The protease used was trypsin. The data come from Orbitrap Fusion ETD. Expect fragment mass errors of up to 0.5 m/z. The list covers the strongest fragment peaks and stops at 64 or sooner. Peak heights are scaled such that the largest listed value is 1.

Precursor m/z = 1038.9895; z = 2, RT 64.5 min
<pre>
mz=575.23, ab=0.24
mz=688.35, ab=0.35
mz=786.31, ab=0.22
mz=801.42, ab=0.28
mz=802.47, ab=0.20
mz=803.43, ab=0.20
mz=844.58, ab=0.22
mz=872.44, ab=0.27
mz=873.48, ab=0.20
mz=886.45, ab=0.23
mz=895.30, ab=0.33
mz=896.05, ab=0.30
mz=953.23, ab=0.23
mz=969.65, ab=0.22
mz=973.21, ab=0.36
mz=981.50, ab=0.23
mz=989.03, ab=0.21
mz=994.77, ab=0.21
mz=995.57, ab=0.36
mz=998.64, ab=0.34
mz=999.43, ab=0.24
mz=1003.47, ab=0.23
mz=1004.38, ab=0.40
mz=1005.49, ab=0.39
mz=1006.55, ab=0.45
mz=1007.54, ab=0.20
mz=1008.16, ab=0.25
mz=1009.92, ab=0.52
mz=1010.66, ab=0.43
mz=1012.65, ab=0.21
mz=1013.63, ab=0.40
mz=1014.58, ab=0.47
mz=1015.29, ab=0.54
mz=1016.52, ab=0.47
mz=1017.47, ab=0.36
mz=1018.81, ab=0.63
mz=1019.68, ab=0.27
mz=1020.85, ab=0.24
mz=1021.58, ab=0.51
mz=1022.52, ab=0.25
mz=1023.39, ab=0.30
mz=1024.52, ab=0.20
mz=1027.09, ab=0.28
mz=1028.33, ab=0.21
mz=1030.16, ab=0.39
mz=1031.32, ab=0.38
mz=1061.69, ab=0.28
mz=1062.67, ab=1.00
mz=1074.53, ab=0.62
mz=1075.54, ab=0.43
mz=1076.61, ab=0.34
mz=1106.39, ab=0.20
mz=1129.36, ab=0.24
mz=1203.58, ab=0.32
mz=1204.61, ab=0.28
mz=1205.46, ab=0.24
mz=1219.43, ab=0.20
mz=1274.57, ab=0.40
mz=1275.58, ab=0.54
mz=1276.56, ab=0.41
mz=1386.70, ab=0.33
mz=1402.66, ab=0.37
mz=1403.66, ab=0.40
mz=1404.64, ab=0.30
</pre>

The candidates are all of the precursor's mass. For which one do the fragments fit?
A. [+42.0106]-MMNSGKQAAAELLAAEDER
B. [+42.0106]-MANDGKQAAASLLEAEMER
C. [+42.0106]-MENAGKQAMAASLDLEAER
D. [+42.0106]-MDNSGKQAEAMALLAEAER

(D)

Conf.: very high
Marked peaks:
y5 575.23
y6 688.35
b7-NH3 786.31
y7 801.42
y8 872.44
y9 1003.47
precursor-H2O++ 1030.16
y10 1074.53
y10 iso1 1075.54
y11 1203.58
y11 iso1 1204.61
y12 1274.57
y13 1402.66
y13 iso1 1403.66